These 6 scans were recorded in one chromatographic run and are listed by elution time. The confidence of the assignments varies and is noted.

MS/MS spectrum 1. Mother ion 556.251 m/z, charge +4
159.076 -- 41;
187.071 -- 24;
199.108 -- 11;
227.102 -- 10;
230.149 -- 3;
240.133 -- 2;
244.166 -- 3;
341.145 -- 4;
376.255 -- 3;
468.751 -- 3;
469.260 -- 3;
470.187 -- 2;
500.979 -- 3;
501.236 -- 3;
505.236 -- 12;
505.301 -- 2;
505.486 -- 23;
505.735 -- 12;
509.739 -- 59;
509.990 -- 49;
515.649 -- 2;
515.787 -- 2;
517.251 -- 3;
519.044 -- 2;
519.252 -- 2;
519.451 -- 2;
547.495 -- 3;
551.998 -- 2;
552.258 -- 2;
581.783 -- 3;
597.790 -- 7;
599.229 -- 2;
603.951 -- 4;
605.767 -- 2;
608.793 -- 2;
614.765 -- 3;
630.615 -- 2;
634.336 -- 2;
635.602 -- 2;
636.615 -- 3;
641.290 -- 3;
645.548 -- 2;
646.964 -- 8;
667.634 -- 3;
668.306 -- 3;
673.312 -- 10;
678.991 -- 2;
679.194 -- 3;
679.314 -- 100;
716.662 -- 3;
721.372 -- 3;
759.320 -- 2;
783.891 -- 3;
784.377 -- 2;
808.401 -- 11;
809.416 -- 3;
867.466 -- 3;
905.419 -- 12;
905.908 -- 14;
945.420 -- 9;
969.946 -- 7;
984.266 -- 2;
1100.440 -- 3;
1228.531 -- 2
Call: GEPENEEKEEN[Deamidated]KSSEETKK (55%); else GEPEN[Deamidated]EEKEENKSSEETKK (35%)
Matched peaks, taking the likeliest candidate:
159.076 -- 41 <a2>;
187.071 -- 24 <b2>;
199.108 -- 11 <int. EP-CO>;
227.102 -- 10 <int. EP>;
230.149 -- 3 <int. TK>;
240.133 -- 2 <?>;
244.166 -- 3 <?>;
341.145 -- 4 <int. PEN>;
376.255 -- 3 <y3>;
468.751 -- 3 <y8++>;
469.260 -- 3 <?>;
470.187 -- 2 <int. EPEN>;
500.979 -- 3 <?>;
501.236 -- 3 <?>;
505.236 -- 12 <?>;
505.301 -- 2 <y4>;
505.486 -- 23 <?>;
505.735 -- 12 <?>;
509.739 -- 59 <y17++++>;
509.990 -- 49 <y17++++ isotope>;
515.649 -- 2 <?>;
515.787 -- 2 <?>;
517.251 -- 3 <?>;
519.044 -- 2 <?>;
519.252 -- 2 <?>;
519.451 -- 2 <?>;
547.495 -- 3 <?>;
551.998 -- 2 <parent-NH3++++>;
552.258 -- 2 <?>;
581.783 -- 3 <y10-H2O++>;
597.790 -- 7 <?>;
599.229 -- 2 <int. PENEE>;
603.951 -- 4 <y15+++>;
605.767 -- 2 <?>;
608.793 -- 2 <?>;
614.765 -- 3 <?>;
630.615 -- 2 <?>;
634.336 -- 2 <y5>;
635.602 -- 2 <?>;
636.615 -- 3 <?>;
641.290 -- 3 <?>;
645.548 -- 2 <?>;
646.964 -- 8 <y16+++>;
667.634 -- 3 <?>;
668.306 -- 3 <?>;
673.312 -- 10 <?>;
678.991 -- 2 <?>;
679.194 -- 3 <?>;
679.314 -- 100 <y17+++>;
716.662 -- 3 <?>;
721.372 -- 3 <y6>;
759.320 -- 2 <?>;
783.891 -- 3 <?>;
784.377 -- 2 <?>;
808.401 -- 11 <y7>;
809.416 -- 3 <?>;
867.466 -- 3 <?>;
905.419 -- 12 <y15++>;
905.908 -- 14 <?>;
945.420 -- 9 <?>;
969.946 -- 7 <y16++>;
984.266 -- 2 <?>;
1100.440 -- 3 <?>;
1228.531 -- 2 <?>

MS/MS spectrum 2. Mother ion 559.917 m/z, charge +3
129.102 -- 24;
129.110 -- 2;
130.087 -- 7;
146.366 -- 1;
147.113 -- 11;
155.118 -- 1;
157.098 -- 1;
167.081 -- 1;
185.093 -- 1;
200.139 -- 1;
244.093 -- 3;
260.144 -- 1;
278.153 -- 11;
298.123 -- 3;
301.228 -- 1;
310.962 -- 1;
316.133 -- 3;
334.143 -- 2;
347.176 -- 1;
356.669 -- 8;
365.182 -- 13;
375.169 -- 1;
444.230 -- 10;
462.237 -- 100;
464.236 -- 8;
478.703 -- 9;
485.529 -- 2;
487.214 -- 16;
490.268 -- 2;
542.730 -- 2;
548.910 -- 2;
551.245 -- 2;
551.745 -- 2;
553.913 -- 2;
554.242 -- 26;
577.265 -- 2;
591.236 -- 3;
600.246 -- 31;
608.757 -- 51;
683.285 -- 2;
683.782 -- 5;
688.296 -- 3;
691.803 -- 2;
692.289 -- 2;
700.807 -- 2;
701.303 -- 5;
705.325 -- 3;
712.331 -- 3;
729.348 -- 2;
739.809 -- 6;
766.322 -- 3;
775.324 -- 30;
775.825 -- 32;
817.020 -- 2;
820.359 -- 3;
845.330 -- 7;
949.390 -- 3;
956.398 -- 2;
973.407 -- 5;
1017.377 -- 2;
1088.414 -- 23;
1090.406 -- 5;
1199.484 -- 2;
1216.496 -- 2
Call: KAEREDEDQDPSMK (99%)
Chemical formula: C66H108N20O29S
Cleavages seen: 10 of 13
Residues whose order the peaks leave open: E3-D6
Matched peaks:
129.102 -- 24 <y1-H2O>;
129.110 -- 2 <?>;
130.087 -- 7 <y1-NH3>;
146.366 -- 1 <?>;
147.113 -- 11 <y1>;
155.118 -- 1 <?>;
157.098 -- 1 <int. PS-CO>;
167.081 -- 1 <int. PS-H2O>;
185.093 -- 1 <int. PS>;
200.139 -- 1 <b2>;
244.093 -- 3 <int. DQ>;
260.144 -- 1 <y2-H2O>;
278.153 -- 11 <y2>;
298.123 -- 3 <int. PSM-H2O>;
301.228 -- 1 <?>;
310.962 -- 1 <?>;
316.133 -- 3 <int. PSM>;
334.143 -- 2 <?>;
347.176 -- 1 <y3-H2O>;
356.669 -- 8 <b6-NH3++>;
365.182 -- 13 <y3>;
375.169 -- 1 <?>;
444.230 -- 10 <y4-H2O>;
462.237 -- 100 <y4>;
464.236 -- 8 <?>;
478.703 -- 9 <b8-NH3++>;
485.529 -- 2 <?>;
487.214 -- 16 <b8++>;
490.268 -- 2 <?>;
542.730 -- 2 <b9-NH3++>;
548.910 -- 2 <?>;
551.245 -- 2 <b9++>;
551.745 -- 2 <b9++ isotope>;
553.913 -- 2 <parent-H2O+++>;
554.242 -- 26 <parent-NH3+++>;
577.265 -- 2 <y5>;
591.236 -- 3 <?>;
600.246 -- 31 <b10-NH3++>;
608.757 -- 51 <b10++>;
683.285 -- 2 <?>;
683.782 -- 5 <?>;
688.296 -- 3 <y6-NH3>;
691.803 -- 2 <b12-H2O++>;
692.289 -- 2 <b12-NH3++>;
700.807 -- 2 <b12++>;
701.303 -- 5 <?>;
705.325 -- 3 <y6>;
712.331 -- 3 <b6-NH3>;
729.348 -- 2 <b6>;
739.809 -- 6 <y12++>;
766.322 -- 3 <b13++>;
775.324 -- 30 <y13++>;
775.825 -- 32 <y13++ isotope>;
817.020 -- 2 <?>;
820.359 -- 3 <y7>;
845.330 -- 7 <?>;
949.390 -- 3 <y8>;
956.398 -- 2 <b8-NH3>;
973.407 -- 5 <b8>;
1017.377 -- 2 <?>;
1088.414 -- 23 <?>;
1090.406 -- 5 <?>;
1199.484 -- 2 <b10-NH3>;
1216.496 -- 2 <b10>

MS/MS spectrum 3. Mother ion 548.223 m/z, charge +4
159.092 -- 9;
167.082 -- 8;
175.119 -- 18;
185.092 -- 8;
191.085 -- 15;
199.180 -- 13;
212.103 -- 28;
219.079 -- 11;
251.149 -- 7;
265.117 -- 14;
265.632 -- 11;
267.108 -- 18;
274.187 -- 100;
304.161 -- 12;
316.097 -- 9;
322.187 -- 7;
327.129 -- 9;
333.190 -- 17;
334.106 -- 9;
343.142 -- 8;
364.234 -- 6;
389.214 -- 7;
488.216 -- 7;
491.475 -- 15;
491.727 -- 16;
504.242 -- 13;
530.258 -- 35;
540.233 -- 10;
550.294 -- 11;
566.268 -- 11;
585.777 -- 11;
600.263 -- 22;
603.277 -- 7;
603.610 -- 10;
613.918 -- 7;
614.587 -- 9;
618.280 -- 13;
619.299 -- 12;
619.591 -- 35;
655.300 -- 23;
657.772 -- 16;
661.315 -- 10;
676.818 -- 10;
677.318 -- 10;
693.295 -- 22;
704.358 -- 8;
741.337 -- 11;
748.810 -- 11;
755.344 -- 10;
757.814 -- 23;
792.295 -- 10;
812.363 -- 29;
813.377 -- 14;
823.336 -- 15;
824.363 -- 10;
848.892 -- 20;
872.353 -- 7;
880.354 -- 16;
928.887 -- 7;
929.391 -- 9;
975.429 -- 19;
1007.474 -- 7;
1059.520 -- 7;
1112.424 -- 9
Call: MSDPNMEAN[Deamidated]SHYGHNDDVR (99%)
Chemical formula: C87H128N28O35S2
Cleavages seen: 16 of 18
Residues whose order the peaks leave open: M1-S2, S10-H11
Matched peaks:
159.092 -- 9 <?>;
167.082 -- 8 <?>;
175.119 -- 18 <y1>;
185.092 -- 8 <?>;
191.085 -- 15 <a2>;
199.180 -- 13 <?>;
212.103 -- 28 <int. PN>;
219.079 -- 11 <b2>;
251.149 -- 7 <?>;
265.117 -- 14 <?>;
265.632 -- 11 <?>;
267.108 -- 18 <?>;
274.187 -- 100 <y2>;
304.161 -- 12 <?>;
316.097 -- 9 <b3-H2O>;
322.187 -- 7 <?>;
327.129 -- 9 <int. DPN>;
333.190 -- 17 <?>;
334.106 -- 9 <b3>;
343.142 -- 8 <int. PNM>;
364.234 -- 6 <?>;
389.214 -- 7 <y3>;
488.216 -- 7 <y8++>;
491.475 -- 15 <?>;
491.727 -- 16 <?>;
504.242 -- 13 <y4>;
530.258 -- 35 <?>;
540.233 -- 10 <?>;
550.294 -- 11 <?>;
566.268 -- 11 <?>;
585.777 -- 11 <?>;
600.263 -- 22 <y10++>;
603.277 -- 7 <?>;
603.610 -- 10 <?>;
613.918 -- 7 <?>;
614.587 -- 9 <?>;
618.280 -- 13 <y5>;
619.299 -- 12 <?>;
619.591 -- 35 <y16+++>;
655.300 -- 23 <?>;
657.772 -- 16 <y11++>;
661.315 -- 10 <?>;
676.818 -- 10 <?>;
677.318 -- 10 <?>;
693.295 -- 22 <y12++>;
704.358 -- 8 <?>;
741.337 -- 11 <?>;
748.810 -- 11 <y13-H2O++>;
755.344 -- 10 <y6>;
757.814 -- 23 <y13++>;
792.295 -- 10 <?>;
812.363 -- 29 <y7>;
813.377 -- 14 <?>;
823.336 -- 15 <y14++>;
824.363 -- 10 <?>;
848.892 -- 20 <?>;
872.353 -- 7 <?>;
880.354 -- 16 <y15++>;
928.887 -- 7 <y16++>;
929.391 -- 9 <y16++ isotope>;
975.429 -- 19 <y8>;
1007.474 -- 7 <?>;
1059.520 -- 7 <?>;
1112.424 -- 9 <?>

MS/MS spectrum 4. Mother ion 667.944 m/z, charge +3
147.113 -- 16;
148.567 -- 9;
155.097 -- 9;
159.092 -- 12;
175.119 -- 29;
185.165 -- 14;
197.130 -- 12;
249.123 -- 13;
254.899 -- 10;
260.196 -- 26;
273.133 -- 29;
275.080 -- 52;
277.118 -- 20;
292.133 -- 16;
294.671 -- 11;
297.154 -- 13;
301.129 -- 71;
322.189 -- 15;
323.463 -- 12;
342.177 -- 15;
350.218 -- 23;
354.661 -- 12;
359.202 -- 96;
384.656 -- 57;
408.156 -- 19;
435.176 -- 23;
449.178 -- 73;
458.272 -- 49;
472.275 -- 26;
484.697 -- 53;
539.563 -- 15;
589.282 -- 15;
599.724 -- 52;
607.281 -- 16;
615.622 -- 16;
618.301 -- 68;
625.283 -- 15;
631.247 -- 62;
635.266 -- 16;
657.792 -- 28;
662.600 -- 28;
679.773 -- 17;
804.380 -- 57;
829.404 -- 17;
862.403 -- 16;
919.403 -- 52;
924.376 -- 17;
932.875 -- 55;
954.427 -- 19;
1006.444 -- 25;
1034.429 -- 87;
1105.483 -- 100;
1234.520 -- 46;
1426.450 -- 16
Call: HYNTN[Deamidated]HEADDWC[Carbamidomethyl]VPSR (50%); else HYN[Deamidated]TNHEADDWC[Carbamidomethyl]VPSR (50%)
Matched peaks, taking the likeliest candidate:
147.113 -- 16 <?>;
148.567 -- 9 <?>;
155.097 -- 9 <?>;
159.092 -- 12 <Imm-W>;
175.119 -- 29 <y1>;
185.165 -- 14 <?>;
197.130 -- 12 <int. VP>;
249.123 -- 13 <?>;
254.899 -- 10 <?>;
260.196 -- 26 <?>;
273.133 -- 29 <a2>;
275.080 -- 52 <?>;
277.118 -- 20 <?>;
292.133 -- 16 <?>;
294.671 -- 11 <?>;
297.154 -- 13 <?>;
301.129 -- 71 <b2>;
322.189 -- 15 <?>;
323.463 -- 12 <?>;
342.177 -- 15 <y3-NH3>;
350.218 -- 23 <?>;
354.661 -- 12 <?>;
359.202 -- 96 <y3>;
384.656 -- 57 <b6++>;
408.156 -- 19 <?>;
435.176 -- 23 <?>;
449.178 -- 73 <b7++>;
458.272 -- 49 <y4>;
472.275 -- 26 <?>;
484.697 -- 53 <b8++>;
539.563 -- 15 <?>;
589.282 -- 15 <?>;
599.724 -- 52 <b10++>;
607.281 -- 16 <?>;
615.622 -- 16 <?>;
618.301 -- 68 <y5>;
625.283 -- 15 <?>;
631.247 -- 62 <b5>;
635.266 -- 16 <?>;
657.792 -- 28 <?>;
662.600 -- 28 <?>;
679.773 -- 17 <?>;
804.380 -- 57 <y6>;
829.404 -- 17 <?>;
862.403 -- 16 <?>;
919.403 -- 52 <y7>;
924.376 -- 17 <y15-NH3++>;
932.875 -- 55 <y15++>;
954.427 -- 19 <?>;
1006.444 -- 25 <?>;
1034.429 -- 87 <y8>;
1105.483 -- 100 <y9>;
1234.520 -- 46 <y10>;
1426.450 -- 16 <?>

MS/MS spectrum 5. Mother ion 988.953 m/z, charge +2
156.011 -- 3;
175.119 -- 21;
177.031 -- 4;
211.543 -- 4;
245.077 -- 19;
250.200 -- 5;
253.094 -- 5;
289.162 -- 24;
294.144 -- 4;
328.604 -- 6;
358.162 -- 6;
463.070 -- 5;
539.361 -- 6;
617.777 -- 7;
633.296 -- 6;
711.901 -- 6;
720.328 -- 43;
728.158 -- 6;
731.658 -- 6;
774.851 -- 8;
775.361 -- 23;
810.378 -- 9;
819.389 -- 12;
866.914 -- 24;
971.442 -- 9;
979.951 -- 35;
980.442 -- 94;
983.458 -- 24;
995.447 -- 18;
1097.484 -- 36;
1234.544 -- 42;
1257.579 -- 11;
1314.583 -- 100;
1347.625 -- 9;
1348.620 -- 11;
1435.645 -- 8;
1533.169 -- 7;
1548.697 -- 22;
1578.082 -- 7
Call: EDLAGGSLHDYVSNTENR (99%)
Chemical formula: C81H125N25O33
Cleavages seen: 12 of 17
Residues whose order the peaks leave open: E1-D2, G5-S7, N14-E16
Matched peaks:
156.011 -- 3 <?>;
175.119 -- 21 <y1>;
177.031 -- 4 <?>;
211.543 -- 4 <?>;
245.077 -- 19 <b2>;
250.200 -- 5 <?>;
253.094 -- 5 <int. HD>;
289.162 -- 24 <y2>;
294.144 -- 4 <?>;
328.604 -- 6 <?>;
358.162 -- 6 <b3>;
463.070 -- 5 <?>;
539.361 -- 6 <?>;
617.777 -- 7 <y10++>;
633.296 -- 6 <y5>;
711.901 -- 6 <?>;
720.328 -- 43 <y6>;
728.158 -- 6 <?>;
731.658 -- 6 <?>;
774.851 -- 8 <y14++>;
775.361 -- 23 <?>;
810.378 -- 9 <y15++>;
819.389 -- 12 <y7>;
866.914 -- 24 <y16++>;
971.442 -- 9 <?>;
979.951 -- 35 <parent-H2O++>;
980.442 -- 94 <parent-NH3++>;
983.458 -- 24 <?>;
995.447 -- 18 <b10>;
1097.484 -- 36 <y9>;
1234.544 -- 42 <y10>;
1257.579 -- 11 <b12>;
1314.583 -- 100 <?>;
1347.625 -- 9 <y11>;
1348.620 -- 11 <y11 isotope>;
1435.645 -- 8 <?>;
1533.169 -- 7 <?>;
1548.697 -- 22 <y14>;
1578.082 -- 7 <?>

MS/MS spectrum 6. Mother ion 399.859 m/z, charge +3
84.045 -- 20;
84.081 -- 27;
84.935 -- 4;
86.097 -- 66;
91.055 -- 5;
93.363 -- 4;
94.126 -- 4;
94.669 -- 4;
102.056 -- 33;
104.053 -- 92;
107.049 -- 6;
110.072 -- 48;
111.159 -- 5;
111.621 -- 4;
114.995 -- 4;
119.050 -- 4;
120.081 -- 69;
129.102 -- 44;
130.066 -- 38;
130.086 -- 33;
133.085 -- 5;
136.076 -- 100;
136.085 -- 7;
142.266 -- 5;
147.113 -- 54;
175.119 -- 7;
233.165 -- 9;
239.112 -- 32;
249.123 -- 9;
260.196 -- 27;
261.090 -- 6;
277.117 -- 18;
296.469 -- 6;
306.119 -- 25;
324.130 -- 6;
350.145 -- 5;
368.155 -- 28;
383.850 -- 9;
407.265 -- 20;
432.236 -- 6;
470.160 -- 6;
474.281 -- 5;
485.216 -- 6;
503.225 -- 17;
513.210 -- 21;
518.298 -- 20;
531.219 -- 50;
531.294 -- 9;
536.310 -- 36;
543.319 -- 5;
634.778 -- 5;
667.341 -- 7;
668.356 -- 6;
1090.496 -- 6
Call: HTEYMEFLK (99%)
Chemical formula: C55H80N12O16S
Cleavages seen: 7 of 8
Residues whose order the peaks leave open: H1-T2
Matched peaks:
84.045 -- 20 <Imm-E-H2O>;
84.081 -- 27 <Imm-K-NH3>;
84.935 -- 4 <?>;
86.097 -- 66 <Imm-L/I>;
91.055 -- 5 <?>;
93.363 -- 4 <?>;
94.126 -- 4 <?>;
94.669 -- 4 <?>;
102.056 -- 33 <Imm-E>;
104.053 -- 92 <Imm-M>;
107.049 -- 6 <?>;
110.072 -- 48 <Imm-H>;
111.159 -- 5 <?>;
111.621 -- 4 <?>;
114.995 -- 4 <?>;
119.050 -- 4 <?>;
120.081 -- 69 <Imm-F>;
129.102 -- 44 <y1-H2O>;
130.066 -- 38 <?>;
130.086 -- 33 <y1-NH3>;
133.085 -- 5 <?>;
136.076 -- 100 <Imm-Y>;
136.085 -- 7 <?>;
142.266 -- 5 <?>;
147.113 -- 54 <y1>;
175.119 -- 7 <?>;
233.165 -- 9 <?>;
239.112 -- 32 <b2>;
249.123 -- 9 <int. EF-CO>;
260.196 -- 27 <y2>;
261.090 -- 6 <int. ME>;
277.117 -- 18 <int. EF>;
296.469 -- 6 <?>;
306.119 -- 25 <?>;
324.130 -- 6 <?>;
350.145 -- 5 <b3-H2O>;
368.155 -- 28 <b3>;
383.850 -- 9 <?>;
407.265 -- 20 <y3>;
432.236 -- 6 <?>;
470.160 -- 6 <?>;
474.281 -- 5 <?>;
485.216 -- 6 <?>;
503.225 -- 17 <a4>;
513.210 -- 21 <b4-H2O>;
518.298 -- 20 <y4-H2O>;
531.219 -- 50 <b4>;
531.294 -- 9 <?>;
536.310 -- 36 <y4>;
543.319 -- 5 <?>;
634.778 -- 5 <?>;
667.341 -- 7 <y5>;
668.356 -- 6 <?>;
1090.496 -- 6 <?>

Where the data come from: The material is from Homo sapiens. Enzyme: trypsin. Method used for fragmentation: HCD.